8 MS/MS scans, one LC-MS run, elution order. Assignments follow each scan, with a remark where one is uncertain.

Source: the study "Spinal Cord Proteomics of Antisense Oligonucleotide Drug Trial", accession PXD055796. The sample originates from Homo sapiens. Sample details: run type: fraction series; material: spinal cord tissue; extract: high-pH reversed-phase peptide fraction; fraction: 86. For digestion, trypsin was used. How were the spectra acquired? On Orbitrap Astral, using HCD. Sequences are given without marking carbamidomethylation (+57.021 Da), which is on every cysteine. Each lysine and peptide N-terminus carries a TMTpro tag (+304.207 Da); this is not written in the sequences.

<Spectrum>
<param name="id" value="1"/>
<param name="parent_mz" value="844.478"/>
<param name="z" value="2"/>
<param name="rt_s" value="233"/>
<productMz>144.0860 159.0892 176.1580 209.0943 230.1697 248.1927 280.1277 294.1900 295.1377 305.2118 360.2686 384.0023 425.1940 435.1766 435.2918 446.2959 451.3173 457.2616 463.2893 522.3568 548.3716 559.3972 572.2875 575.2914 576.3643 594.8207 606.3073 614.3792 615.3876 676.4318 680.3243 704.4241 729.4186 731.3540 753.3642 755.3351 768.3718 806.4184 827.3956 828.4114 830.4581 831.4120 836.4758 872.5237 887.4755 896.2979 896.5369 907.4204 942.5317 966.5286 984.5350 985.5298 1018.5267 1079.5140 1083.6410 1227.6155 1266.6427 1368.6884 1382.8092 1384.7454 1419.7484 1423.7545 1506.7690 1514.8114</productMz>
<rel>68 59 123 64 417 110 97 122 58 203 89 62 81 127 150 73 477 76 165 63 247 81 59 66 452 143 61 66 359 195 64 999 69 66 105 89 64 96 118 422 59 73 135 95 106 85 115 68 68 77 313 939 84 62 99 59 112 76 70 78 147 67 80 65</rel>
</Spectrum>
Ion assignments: {"y(1)+ +K": 451.3173, "y(2)+ +Y": 614.3792, "y(3)+ +D": 729.4186, "y(4)+ +T": 830.4581, "y(5)+ +G": 887.4755, "y(6)+ +P": 984.5350, "b(2)+ +TG": 463.2893, "b(3)+ +L": 576.3643, "b(4)+ +Q": 704.4241, "y(6)-H2O+": 966.5286, "b(7)-NH3+": 942.5317, "a(2)+": 435.2918, "a(3)+": 548.3716, "a(4)+": 676.4318, "tag ion": 305.2118}
Rank 1: TGLQPGTDYK
Confidence: near certain
Other candidates: none
PTMs: only the fixed ones | Calculated mass: 1686.9438 Da | From protein: Fibronectin (FN1, P02751) | Neutral mass: 1686.941 Da | Termini: one end was not made by the enzyme | Residues whose order the peaks leave open: T1-G2

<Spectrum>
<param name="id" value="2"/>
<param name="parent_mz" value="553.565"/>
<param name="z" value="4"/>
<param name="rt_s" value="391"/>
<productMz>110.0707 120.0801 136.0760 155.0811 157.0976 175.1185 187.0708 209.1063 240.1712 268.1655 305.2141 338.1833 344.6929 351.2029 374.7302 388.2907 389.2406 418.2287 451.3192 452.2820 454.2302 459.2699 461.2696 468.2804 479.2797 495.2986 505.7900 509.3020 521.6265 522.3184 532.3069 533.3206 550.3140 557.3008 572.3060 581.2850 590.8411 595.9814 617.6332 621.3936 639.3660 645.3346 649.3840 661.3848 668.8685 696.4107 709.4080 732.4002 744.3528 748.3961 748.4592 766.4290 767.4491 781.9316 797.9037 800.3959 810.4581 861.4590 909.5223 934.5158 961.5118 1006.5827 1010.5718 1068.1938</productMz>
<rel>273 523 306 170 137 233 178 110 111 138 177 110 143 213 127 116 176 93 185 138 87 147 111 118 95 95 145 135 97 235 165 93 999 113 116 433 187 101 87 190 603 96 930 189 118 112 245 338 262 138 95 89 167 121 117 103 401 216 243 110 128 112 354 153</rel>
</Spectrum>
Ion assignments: {"y(1)+ +R": 175.1185, "y(4)+ +AVN": 459.2699, "y(6)+ +HL": 709.4080, "y(7)+ +T": 810.4581, "y(8)+ +V": 909.5223, "y(9)+ +T": 1010.5718, "y(9)++": 505.7900, "y(11)++ +GI": 590.8411, "y(12)++ +P": 639.3660, "y(14)++ +GE": 732.4002, "y(15)++ +V": 781.9316, "y(15)+++": 521.6265, "b(2)+ +SS": 479.2797, "b(3)+ +A": 550.3140, "b(4)+ +V": 649.3840, "b(5)+ +V": 748.4592, "b(7)+ +GE": 934.5158, "b(2)-H2O+": 461.2696, "b(3)-H2O+": 532.3069, "a(3)+": 522.3184, "int(PG)": 155.0811, "int(VG)": 157.0976, "int(GE)": 187.0708, "int(PGI)": 268.1655, "int(VTH)": 338.1833, "int(PGITV)": 468.2804, "immonium H": 110.0707, "tag ion": 305.2141}
Rank 1: SSAVVGEPGITVTHLAVNR
Confidence: near certain
Other candidates: none
PTMs: only the fixed ones | Calculated mass: 2210.2344 Da | From protein: Transketolase (TKT, P29401) | Neutral mass: 2210.231 Da | Termini: one end was not made by the enzyme | Residues whose order the peaks leave open: S1-S2, G6-E7, G9-I10, H14-L15, A16-N18

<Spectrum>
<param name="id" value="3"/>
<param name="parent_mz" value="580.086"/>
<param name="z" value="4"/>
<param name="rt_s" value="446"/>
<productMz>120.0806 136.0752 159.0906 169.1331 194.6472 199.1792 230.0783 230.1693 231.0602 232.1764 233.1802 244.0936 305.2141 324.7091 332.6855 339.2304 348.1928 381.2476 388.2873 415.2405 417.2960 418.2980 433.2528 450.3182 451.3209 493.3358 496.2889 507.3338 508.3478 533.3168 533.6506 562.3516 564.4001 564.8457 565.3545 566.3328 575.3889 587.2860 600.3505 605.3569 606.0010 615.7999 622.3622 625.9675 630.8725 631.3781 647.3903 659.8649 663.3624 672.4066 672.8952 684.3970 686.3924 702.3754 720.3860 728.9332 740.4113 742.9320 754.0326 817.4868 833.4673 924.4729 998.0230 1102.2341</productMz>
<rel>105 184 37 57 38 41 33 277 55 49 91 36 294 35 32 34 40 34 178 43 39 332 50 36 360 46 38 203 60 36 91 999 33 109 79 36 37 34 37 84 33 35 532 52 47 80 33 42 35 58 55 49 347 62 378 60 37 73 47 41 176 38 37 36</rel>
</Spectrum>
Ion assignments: {"y(1)+ +K": 451.3209, "y(2)+ +G": 508.3478, "y(3)+ +D[Dehydrated]": 605.3569, "y(4)+ +D": 720.3860, "y(5)+ +L": 833.4673, "b(1)+ +L": 418.2980, "b(3)++ +YK": 507.3338, "b(4)++ +D": 564.8457, "b(5)++ +D": 622.3622, "b(6)++ +Q": 686.3924, "b(7)++ +L": 742.9320, "y(4)-H2O+": 702.3754, "int(DD)": 231.0602, "int(DQ)": 244.0936, "int(KDD)": 663.3624, "immonium Y": 136.0752, "tag ion": 305.2141}
Rank 1: LYKDDQLLDD[Dehydrated]GK
Confidence: likely
Other candidates: LYKDDQLLD[Dehydrated]DGK, long shot
Localization is not certain.
From protein: Elongin-B (ELOB, Q15370) | Neutral mass: 2316.315 Da

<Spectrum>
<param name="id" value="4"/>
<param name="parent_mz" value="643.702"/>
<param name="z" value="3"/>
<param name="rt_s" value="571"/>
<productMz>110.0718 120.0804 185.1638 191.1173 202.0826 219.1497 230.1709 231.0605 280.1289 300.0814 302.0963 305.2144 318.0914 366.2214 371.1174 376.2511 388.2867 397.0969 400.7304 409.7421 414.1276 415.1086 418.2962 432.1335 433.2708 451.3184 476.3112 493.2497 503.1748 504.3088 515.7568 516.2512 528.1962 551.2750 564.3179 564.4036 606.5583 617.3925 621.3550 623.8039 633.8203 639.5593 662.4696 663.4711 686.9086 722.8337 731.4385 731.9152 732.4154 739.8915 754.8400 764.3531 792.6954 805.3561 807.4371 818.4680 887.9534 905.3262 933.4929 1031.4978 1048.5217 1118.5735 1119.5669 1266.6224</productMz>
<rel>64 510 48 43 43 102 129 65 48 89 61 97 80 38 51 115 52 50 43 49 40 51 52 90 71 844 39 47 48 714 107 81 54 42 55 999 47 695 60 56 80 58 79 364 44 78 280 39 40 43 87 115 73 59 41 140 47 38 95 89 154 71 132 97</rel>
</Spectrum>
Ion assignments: {"y(1)+ +K": 451.3184, "y(2)+ +L": 564.4036, "y(3)+ +V": 663.4711, "b(1)+ +A": 376.2511, "b(2)+ +G": 433.2708, "b(3)+ +A": 504.3088, "b(4)+ +L": 617.3925, "b(5)+ +N": 731.4385, "b(6)+ +S": 818.4680, "b(7)+ +N[Deamidated]": 933.4929, "b(8)+ +D": 1048.5217, "b(9)+ +A": 1119.5669, "b(10)+ +F": 1266.6224, "b(8)-NH3+": 1031.4978, "a(3)+": 476.3112, "int(NS)": 202.0826, "int(N[Deamidated]D)": 231.0605, "int(SN[Deamidated]D-H2O)": 300.0814, "int(N[Deamidated]DA)": 302.0963, "int(SN[Deamidated]D)": 318.0914, "int(NSN[Deamidated]D)": 432.1335, "immonium F": 120.0804, "tag ion": 305.2144}
Rank 1: AGALNSN[Deamidated]DAFVLK
Confidence: near certain
Other candidates: none
PTMs: deamidation on N7 | Calculated mass: 1928.0864 Da | Neutral mass: 1928.084 Da | Residues whose order the peaks leave open: none

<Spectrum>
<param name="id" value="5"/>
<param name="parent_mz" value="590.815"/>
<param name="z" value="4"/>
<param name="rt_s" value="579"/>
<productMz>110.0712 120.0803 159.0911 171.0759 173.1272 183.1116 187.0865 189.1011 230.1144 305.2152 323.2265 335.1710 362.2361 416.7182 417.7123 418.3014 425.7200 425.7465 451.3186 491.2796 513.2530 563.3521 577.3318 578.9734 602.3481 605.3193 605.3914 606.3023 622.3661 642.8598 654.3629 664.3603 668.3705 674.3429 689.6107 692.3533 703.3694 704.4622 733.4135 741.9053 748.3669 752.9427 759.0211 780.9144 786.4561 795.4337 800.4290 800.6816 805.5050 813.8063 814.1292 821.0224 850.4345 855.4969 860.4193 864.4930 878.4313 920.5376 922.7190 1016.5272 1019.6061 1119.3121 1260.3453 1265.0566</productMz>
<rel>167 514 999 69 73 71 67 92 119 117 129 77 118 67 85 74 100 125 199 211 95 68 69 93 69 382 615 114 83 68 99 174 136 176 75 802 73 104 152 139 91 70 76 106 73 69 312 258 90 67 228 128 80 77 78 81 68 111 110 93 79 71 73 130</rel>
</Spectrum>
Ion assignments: {"y(1)+ +K": 451.3186, "y(3)+ +AT[Dehydrated]": 605.3914, "y(4)+ +V": 704.4622, "y(5)+ +T": 805.5050, "y(6)+ +D": 920.5376, "y(7)+ +V": 1019.6061, "y(10)++ +STQ": 668.3705, "y(11)++ +F": 741.9053, "b(1)+ +G": 362.2361, "b(2)+ +E": 491.2796, "b(3)+ +N": 605.3193, "b(4)+ +S": 692.3533, "b(5)+ +W": 878.4313, "b(4)-H2O+": 674.3429, "b(5)-H2O+": 860.4193, "a(3)+": 577.3318, "a(4)+": 664.3603, "a(5)+": 850.4345, "int(TQ)": 230.1144, "immonium F": 120.0803, "immonium W": 159.0911, "tag ion": 305.2152}
Rank 1: GENSWFSTQVDTVAT[Dehydrated]K
Confidence: very likely
Other candidates: none
PTMs: dehydration on T15 | Calculated mass: 2359.2305 Da | From protein: Amino acid transporter heavy chain SLC3A2 (SLC3A2, P08195) | Neutral mass: 2359.231 Da | Residues whose order the peaks leave open: S7-Q9, A14-T15

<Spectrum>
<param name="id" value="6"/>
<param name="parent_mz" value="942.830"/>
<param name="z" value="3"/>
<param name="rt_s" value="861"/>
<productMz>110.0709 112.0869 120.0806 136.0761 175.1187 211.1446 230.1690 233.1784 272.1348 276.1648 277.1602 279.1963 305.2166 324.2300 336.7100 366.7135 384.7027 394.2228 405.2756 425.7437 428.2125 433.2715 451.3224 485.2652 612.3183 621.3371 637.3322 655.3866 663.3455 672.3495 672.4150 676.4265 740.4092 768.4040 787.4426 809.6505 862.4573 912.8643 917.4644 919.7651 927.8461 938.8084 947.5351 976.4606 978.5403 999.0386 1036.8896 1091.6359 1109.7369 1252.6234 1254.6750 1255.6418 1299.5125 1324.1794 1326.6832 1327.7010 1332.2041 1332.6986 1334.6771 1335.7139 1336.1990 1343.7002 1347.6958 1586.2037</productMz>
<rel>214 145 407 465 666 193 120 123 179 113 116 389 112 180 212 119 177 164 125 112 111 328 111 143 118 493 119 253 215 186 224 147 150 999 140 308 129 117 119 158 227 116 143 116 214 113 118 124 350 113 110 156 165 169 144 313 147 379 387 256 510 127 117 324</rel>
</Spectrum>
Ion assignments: {"y(1)+ +R": 175.1187, "y(4)++ +RLL": 279.1963, "y(5)+ +D": 672.4150, "y(5)++": 336.7100, "y(6)+ +D": 787.4426, "y(6)++": 394.2228, "y(11)+": 1343.7002, "y(11)++": 672.3495, "b(1)+ +Q": 433.2715, "b(3)+ +MG": 621.3371, "b(4)+ +F": 768.4040, "b(6)+ +PL": 978.5403, "b(7)+ +I": 1091.6359, "b(8)+ +Y": 1254.6750, "y(5)-NH3+": 655.3866, "y(10)-NH3+": 1255.6418, "y(11)-NH3+": 1326.6832, "y(11)-H2O++": 663.3455, "a(1)+": 405.2756, "a(4)+": 740.4092, "int(PL)": 211.1446, "int(DR)": 272.1348, "int(PLI)": 324.2300, "int(AEQV)": 428.2125, "immonium R-NH3": 112.0869, "immonium F": 120.0806, "immonium Y": 136.0761, "tag ion": 305.2166}
Rank 1: QMGFPLIYVEAEQVEDDRLLR picked at isotope +1
Confidence: near certain
Other candidates: none
PTMs: only the fixed ones | Calculated mass: 2824.4754 Da | From protein: Puromycin-sensitive aminopeptidase (NPEPPS, P55786) | Neutral mass: 2825.468 Da (M+1 peak) | Residues whose order the peaks leave open: M2-G3, P5-L6, V9-E10, A11-E15, R18-L20

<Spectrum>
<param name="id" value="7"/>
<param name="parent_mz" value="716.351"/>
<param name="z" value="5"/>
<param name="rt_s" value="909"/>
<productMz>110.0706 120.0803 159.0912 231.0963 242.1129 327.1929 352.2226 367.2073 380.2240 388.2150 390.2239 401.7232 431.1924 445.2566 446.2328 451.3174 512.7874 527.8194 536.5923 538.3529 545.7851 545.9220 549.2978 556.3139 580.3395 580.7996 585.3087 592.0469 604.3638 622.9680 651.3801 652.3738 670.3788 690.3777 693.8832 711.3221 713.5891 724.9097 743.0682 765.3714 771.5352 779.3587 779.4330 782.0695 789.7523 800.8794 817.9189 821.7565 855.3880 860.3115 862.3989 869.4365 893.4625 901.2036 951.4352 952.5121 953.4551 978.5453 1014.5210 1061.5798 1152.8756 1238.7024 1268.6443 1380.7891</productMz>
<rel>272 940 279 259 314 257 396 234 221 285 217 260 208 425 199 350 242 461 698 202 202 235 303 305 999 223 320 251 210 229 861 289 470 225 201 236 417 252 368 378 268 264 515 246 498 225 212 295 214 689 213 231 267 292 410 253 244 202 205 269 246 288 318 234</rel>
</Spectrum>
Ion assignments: {"y(5)+": 549.2978, "y(7)+ +SE": 765.3714, "y(9)+ +AD": 951.4352, "y(14)++": 779.3587, "b(3)+ +AGF": 580.3395, "b(4)+ +A": 651.3801, "b(5)+ +Q": 779.4330, "int(PSG)": 242.1129, "immonium F": 120.0803, "immonium W": 159.0912}
Rank 1: AGFAQPSGLSLASEDPWSCLFVADSESSTVR picked at isotope +2
Confidence: toss-up
Other candidates: none
Neutral mass: 3576.719 Da (M+2 peak)

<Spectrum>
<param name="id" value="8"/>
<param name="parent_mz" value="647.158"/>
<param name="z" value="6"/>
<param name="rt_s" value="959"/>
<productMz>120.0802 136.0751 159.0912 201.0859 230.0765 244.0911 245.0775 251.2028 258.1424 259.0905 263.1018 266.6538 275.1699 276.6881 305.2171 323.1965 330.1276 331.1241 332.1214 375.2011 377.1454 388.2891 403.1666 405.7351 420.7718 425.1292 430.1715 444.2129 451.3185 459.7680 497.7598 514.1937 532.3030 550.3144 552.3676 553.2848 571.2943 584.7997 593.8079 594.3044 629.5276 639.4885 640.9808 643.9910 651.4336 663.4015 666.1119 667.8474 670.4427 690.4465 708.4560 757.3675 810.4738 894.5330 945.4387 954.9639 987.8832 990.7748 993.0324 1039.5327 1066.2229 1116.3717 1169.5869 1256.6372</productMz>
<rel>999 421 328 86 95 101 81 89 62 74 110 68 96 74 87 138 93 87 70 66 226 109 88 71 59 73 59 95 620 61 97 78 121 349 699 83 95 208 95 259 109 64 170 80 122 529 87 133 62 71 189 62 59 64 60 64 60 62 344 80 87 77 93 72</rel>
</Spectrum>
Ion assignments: {"y(1)+ +K": 451.3185, "y(2)+ +T": 552.3676, "y(2)++": 276.6881, "y(3)+ +V": 651.4336, "y(4)+ +G": 708.4560, "y(5)+ +W": 894.5330, "b(3)+ +SGT": 550.3144, "b(4)+ +I": 663.4015, "b(5)+ +F": 810.4738, "b(7)+ +DN": 1039.5327, "y(4)-H2O+": 690.4465, "b(3)-H2O+": 532.3030, "b(8)-NH3+": 1169.5869, "precursor-H2O^6": 643.9910, "int(EA)": 201.0859, "int(DN)": 230.0765, "int(NE)": 244.0911, "int(DE)": 245.0775, "int(GVT)": 258.1424, "int(EE)": 259.0905, "int(FD)": 263.1018, "int(AEE)": 330.1276, "int(TND)": 331.1241, "int(NFL)": 375.2011, "int(FDN)": 377.1454, "immonium F": 120.0802, "immonium Y": 136.0751, "immonium W": 159.0912}
Rank 1: SGTIFDNFLITNDEAYAEEFGNETWGVTK picked at isotope +1
Confidence: very likely
Other candidates: none
PTMs: only the fixed ones | Calculated mass: 3875.9027 Da | From protein: Calreticulin (CALR, P27797) | Neutral mass: 3876.904 Da (M+1 peak) | Residues whose order the peaks leave open: S1-T3, D6-N7, F8-T24